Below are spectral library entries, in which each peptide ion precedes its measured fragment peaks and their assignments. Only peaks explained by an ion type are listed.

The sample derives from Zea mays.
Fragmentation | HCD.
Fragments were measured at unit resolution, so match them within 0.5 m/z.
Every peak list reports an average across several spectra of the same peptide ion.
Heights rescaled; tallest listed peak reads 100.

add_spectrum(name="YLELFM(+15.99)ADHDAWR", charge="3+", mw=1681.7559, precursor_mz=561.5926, m_z=[136.03, 159.15, 175.18, 249.22, 277.21, 432.32, 509.39, 547.34, 573.99, 582.83, 617.53, 639.52, 652.82, 667.45, 684.46, 685.48, 695.02, 703.89, 781.51, 799.44, 800.48, 870.50, 871.49, 1017.52, 1164.55], intensity=[100, 9, 12, 52, 13, 18, 15, 12, 5, 17, 14, 13, 25, 5, 31, 9, 14, 10, 7, 17, 5, 29, 7, 9, 6], ion=["imm. Y", "imm. W", "y1", "a2", "b2", "y3", "y8++", "y4", "y9-H2O++", "y9++", "b10-H2O++", "y10++", "b11-H2O++", "y5-NH3", "y5", "y5 iso1", "y11-H2O++", "y11++", "y6-H2O", "y6", "y6 iso1", "y7", "y7 iso1", "y8", "y9"])
Confidence in the match: 99%